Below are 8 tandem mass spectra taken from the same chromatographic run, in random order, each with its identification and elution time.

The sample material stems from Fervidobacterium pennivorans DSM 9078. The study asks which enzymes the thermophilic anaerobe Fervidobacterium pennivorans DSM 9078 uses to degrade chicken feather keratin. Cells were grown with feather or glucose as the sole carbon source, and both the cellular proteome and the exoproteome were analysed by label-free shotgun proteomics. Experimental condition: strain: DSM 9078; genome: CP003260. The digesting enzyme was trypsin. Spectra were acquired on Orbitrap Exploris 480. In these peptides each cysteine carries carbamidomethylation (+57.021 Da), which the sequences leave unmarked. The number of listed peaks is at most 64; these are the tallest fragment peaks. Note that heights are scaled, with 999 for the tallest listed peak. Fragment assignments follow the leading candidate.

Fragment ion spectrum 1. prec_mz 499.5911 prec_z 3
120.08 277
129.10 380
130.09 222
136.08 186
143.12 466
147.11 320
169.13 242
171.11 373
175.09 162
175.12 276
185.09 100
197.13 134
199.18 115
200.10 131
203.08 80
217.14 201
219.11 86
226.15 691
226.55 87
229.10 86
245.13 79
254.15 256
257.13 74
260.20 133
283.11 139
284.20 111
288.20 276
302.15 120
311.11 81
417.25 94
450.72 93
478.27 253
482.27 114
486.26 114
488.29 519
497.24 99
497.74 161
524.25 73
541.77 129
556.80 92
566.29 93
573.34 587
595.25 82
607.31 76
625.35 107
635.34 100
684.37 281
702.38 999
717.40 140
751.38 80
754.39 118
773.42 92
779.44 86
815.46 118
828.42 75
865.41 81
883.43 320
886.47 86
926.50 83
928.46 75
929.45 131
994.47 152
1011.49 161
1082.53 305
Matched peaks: [(147.11, "y1+"), (260.20, "y2+"), (488.29, "y4+"), (625.35, "y5+"), (754.39, "y6+"), (883.43, "y7+"), (1011.49, "y8+"), (1082.53, "y9+"), (541.77, "y9++"), (171.11, "b2+"), (284.20, "b3+"), (129.10, "y1-H2O+"), (130.09, "y1-NH3+"), (994.47, "y8-NH3+"), (497.24, "y8-H2O++"), (497.74, "y8-NH3++"), (143.12, "a2+"), (302.15, "internal GLM")]
Candidates, best first:
- LGLMAQEEHPMIK [99%]
Elution time: 48.1 minutes

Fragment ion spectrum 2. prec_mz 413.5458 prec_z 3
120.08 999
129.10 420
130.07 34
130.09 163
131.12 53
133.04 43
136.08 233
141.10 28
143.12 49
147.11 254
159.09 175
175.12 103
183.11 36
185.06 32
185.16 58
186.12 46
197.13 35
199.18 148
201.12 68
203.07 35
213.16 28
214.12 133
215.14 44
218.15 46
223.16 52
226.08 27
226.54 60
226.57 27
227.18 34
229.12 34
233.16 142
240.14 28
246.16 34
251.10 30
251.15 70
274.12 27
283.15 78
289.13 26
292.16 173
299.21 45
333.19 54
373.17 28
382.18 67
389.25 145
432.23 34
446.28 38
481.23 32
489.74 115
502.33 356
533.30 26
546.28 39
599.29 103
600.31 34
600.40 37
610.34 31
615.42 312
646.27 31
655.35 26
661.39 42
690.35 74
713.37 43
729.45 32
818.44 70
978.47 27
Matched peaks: [(147.11, "y1+"), (333.19, "y2+"), (446.28, "y3+"), (690.35, "y5+"), (818.44, "y6+"), (978.47, "y7+"), (489.74, "y7++"), (546.28, "y8++"), (129.10, "y1-H2O+"), (130.09, "y1-NH3+"), (481.23, "y7-NH3++"), (233.16, "a2+"), (373.17, "internal KED"), (120.08, "immonium F"), (133.04, "immonium C(cam)"), (159.09, "immonium W")]
Candidates, best first:
- FLCKEDLWK [99%]
Elution time: 51.4 minutes

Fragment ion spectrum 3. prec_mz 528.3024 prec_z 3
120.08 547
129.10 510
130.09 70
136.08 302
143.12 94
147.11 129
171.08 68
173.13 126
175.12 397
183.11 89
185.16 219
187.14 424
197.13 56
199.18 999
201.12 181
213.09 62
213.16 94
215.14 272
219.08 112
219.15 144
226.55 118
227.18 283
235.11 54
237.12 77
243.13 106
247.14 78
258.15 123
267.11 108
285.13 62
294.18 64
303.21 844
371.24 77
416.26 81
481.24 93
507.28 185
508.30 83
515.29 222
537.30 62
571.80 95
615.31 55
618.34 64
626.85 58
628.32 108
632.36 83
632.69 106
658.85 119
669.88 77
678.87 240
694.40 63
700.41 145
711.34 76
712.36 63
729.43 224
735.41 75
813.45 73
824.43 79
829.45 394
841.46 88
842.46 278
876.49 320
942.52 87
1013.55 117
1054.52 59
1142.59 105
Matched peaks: [(175.12, "y1+"), (303.21, "y2+"), (515.29, "y4+"), (258.15, "y4++"), (729.43, "y6+"), (876.49, "y7+"), (1013.55, "y8+"), (507.28, "y8++"), (1142.59, "y9+"), (571.80, "y9++"), (678.87, "y11++"), (735.41, "y12++"), (227.18, "b2+"), (199.18, "a2+"), (187.14, "internal LT-CO"), (197.13, "internal LT-H2O"), (213.09, "internal PD"), (215.14, "internal LT"), (243.13, "internal IE"), (267.11, "internal EH"), (481.24, "internal TIEH"), (120.08, "immonium F")]
Candidates, best first:
- LLTIEHFTLPDKR [99%]
Elution time: 58.7 minutes

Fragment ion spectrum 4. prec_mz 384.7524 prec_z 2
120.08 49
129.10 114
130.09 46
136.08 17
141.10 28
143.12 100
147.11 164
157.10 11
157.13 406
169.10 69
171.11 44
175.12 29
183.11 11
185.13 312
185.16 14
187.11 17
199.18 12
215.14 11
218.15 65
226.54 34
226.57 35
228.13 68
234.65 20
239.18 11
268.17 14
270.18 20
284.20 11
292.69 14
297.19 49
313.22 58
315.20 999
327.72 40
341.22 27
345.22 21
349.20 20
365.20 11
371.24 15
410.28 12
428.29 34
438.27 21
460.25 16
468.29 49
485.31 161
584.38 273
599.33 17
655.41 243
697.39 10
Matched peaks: [(147.11, "y1+"), (218.15, "y2+"), (315.20, "y3+"), (428.29, "y4+"), (485.31, "y5+"), (584.38, "y6+"), (292.69, "y6++"), (655.41, "y7+"), (185.13, "b2+"), (284.20, "b3+"), (341.22, "b4+"), (129.10, "y1-H2O+"), (130.09, "y1-NH3+"), (297.19, "y3-H2O+"), (410.28, "y4-H2O+"), (157.13, "a2+"), (313.22, "a4+"), (141.10, "internal PA-CO"), (143.12, "internal AV-CO"), (169.10, "internal PA"), (171.11, "internal AV"), (228.13, "internal AVG"), (268.17, "internal GIP"), (270.18, "internal VGI")]
Candidates, best first:
- IAVGIPAK [99%]
Elution time: 38.2 minutes

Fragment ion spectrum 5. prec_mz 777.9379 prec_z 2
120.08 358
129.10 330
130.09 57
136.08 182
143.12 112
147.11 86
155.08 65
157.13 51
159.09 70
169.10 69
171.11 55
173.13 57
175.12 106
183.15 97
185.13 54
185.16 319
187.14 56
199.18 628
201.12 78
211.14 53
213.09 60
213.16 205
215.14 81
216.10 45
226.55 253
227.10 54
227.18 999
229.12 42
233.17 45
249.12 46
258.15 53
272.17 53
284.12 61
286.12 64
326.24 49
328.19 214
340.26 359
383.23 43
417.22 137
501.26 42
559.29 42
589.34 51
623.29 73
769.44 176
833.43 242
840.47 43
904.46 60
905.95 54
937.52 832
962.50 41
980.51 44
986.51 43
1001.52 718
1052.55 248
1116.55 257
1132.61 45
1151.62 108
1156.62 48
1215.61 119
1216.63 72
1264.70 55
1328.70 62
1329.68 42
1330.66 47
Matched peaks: [(175.12, "y1+"), (272.17, "y2+"), (623.29, "y5+"), (833.43, "y7+"), (417.22, "y7++"), (904.46, "y8+"), (1001.52, "y9+"), (501.26, "y9++"), (1116.55, "y10+"), (1215.61, "y11+"), (1328.70, "y12+"), (227.18, "b2+"), (340.26, "b3+"), (769.44, "y7-CH4SO+"), (840.47, "y8-CH4SO+"), (937.52, "y9-CH4SO+"), (1052.55, "y10-CH4SO+"), (1151.62, "y11-CH4SO+"), (1264.70, "y12-CH4SO+"), (199.18, "a2+"), (169.10, "internal PA"), (183.15, "internal PI-CO"), (185.16, "internal LV-CO"), (211.14, "internal PI"), (213.09, "internal DP"), (213.16, "internal LV"), (284.12, "internal DPA"), (326.24, "internal ILV"), (328.19, "internal LVD"), (120.08, "immonium F")]
Candidates, best first:
- LILVDPAPIFGM[Oxidation]PR [99%]
Elution time: 92.0 minutes

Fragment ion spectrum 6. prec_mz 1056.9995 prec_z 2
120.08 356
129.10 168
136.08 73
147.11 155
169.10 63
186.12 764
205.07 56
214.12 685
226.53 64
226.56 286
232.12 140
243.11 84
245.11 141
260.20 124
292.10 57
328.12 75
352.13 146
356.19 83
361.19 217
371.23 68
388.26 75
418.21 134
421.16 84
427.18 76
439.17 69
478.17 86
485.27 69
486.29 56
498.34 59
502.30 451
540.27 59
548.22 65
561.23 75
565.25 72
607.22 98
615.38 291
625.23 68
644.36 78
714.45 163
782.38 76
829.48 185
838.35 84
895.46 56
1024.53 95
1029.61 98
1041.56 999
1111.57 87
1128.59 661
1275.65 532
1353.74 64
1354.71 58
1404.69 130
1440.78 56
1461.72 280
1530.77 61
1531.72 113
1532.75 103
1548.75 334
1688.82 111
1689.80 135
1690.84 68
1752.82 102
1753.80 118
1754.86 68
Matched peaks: [(147.11, "y1+"), (260.20, "y2+"), (388.26, "y3+"), (502.30, "y4+"), (615.38, "y5+"), (714.45, "y6+"), (829.48, "y7+"), (1041.56, "y9+"), (1128.59, "y10+"), (1275.65, "y11+"), (1404.69, "y12+"), (1461.72, "y13+"), (1548.75, "y14+"), (1752.82, "y16+"), (214.12, "b2+"), (361.19, "b3+"), (418.21, "b4+"), (565.25, "b5+"), (129.10, "y1-H2O+"), (371.23, "y3-NH3+"), (485.27, "y4-NH3+"), (1024.53, "y9-NH3+"), (1111.57, "y10-NH3+"), (1531.72, "y14-NH3+"), (1688.82, "y16-CH4SO+"), (548.22, "b5-NH3+"), (186.12, "a2+"), (205.07, "internal GM[Oxidation]"), (243.11, "internal NQ"), (292.10, "internal GM[Oxidation]S"), (328.12, "internal PDD"), (352.13, "internal FGM[Oxidation]"), (356.19, "internal INQ"), (427.18, "internal PDDV"), (439.17, "internal FGM[Oxidation]S"), (540.27, "internal PDDVI"), (120.08, "immonium F")]
Candidates, best first:
- NVFGM[Oxidation]SGEFSPDDVINQLK [99%]
Elution time: 92.2 minutes

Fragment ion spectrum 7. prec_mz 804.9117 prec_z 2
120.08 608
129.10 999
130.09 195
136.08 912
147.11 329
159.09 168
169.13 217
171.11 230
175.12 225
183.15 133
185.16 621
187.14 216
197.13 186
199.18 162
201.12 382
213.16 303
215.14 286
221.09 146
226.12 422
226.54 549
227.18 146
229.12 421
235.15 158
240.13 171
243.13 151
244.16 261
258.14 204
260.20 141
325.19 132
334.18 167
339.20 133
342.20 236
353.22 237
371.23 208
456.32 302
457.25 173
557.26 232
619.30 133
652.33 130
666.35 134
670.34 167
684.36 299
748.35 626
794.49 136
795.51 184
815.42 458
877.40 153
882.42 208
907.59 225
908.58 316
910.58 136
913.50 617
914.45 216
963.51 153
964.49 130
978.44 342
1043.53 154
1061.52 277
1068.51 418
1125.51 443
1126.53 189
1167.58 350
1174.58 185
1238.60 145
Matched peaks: [(147.11, "y1+"), (748.35, "y6+"), (877.40, "y7+"), (978.44, "y8+"), (1125.51, "y9+"), (1238.60, "y10+"), (171.11, "b2+"), (371.23, "b4+"), (129.10, "y1-H2O+"), (130.09, "y1-NH3+"), (258.14, "y2-H2O+"), (684.36, "y6-CH4SO+"), (914.45, "y8-CH4SO+"), (1061.52, "y9-CH4SO+"), (353.22, "b4-H2O+"), (120.08, "immonium F")]
Candidates, best first:
- LGVTLFTEPLM[Oxidation]DEK [99%]
Elution time: 83.0 minutes

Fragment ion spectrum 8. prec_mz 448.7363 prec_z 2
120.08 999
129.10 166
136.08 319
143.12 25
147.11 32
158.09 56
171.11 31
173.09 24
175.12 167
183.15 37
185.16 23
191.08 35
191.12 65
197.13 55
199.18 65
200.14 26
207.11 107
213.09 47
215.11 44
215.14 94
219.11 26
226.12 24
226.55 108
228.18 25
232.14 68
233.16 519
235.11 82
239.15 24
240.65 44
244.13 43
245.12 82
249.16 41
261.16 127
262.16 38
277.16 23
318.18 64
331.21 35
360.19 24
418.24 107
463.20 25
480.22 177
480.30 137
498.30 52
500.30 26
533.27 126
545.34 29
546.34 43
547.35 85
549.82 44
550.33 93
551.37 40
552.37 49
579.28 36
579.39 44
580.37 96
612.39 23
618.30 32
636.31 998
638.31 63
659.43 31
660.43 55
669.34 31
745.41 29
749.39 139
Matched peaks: [(175.12, "y1+"), (480.22, "y4+"), (579.28, "y5+"), (636.31, "y6+"), (749.39, "y7+"), (261.16, "b2+"), (318.18, "b3+"), (158.09, "y1-NH3+"), (245.12, "y2-NH3+"), (463.20, "y4-NH3+"), (618.30, "y6-H2O+"), (233.16, "a2+"), (143.12, "internal LG-CO"), (171.11, "internal LG"), (226.12, "internal GVS-H2O"), (244.13, "internal GVS"), (120.08, "immonium F")]
Candidates, best first:
- FLGVSMSR [99%]
Probably mixed in: ELVRVPLDSVGR (3+), giving y2+ 232.14, y3+ 331.21, y4+ 418.24, b4+ 498.30, y5+ 533.27
Elution time: 53.6 minutes